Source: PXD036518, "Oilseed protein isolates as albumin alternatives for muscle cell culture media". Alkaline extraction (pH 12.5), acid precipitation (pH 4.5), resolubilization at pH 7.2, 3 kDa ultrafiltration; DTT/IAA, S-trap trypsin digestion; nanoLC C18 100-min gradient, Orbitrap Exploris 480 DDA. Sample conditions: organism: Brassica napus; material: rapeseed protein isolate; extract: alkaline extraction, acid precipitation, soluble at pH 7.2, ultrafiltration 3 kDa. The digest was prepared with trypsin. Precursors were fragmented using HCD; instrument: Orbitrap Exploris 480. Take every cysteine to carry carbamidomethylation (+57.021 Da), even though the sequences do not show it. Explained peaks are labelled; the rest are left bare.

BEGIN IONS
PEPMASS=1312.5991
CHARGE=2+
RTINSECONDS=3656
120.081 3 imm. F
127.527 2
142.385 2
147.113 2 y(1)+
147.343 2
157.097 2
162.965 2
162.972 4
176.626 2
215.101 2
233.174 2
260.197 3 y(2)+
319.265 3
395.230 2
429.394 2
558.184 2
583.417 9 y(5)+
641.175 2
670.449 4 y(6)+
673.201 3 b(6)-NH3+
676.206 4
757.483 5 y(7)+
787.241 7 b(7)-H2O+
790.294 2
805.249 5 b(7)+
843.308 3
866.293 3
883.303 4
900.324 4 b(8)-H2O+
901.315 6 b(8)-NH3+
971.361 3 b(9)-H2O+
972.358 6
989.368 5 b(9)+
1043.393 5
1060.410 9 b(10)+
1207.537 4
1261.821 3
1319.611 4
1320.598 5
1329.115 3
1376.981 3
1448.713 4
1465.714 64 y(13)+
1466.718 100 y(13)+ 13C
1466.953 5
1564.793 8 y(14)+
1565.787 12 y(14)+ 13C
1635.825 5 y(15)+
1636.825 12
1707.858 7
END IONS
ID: ESDENDDLAAVPSCCGFSSPLLIK
Assignment confidence: 90%
Chemical formula: C110H174N28O42S2 | Mass error: +2.1 ppm | Intensity explained: 70% | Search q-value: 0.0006 | Order taken from the database: E1-D7, L8-A9, P12-F17, P20-L22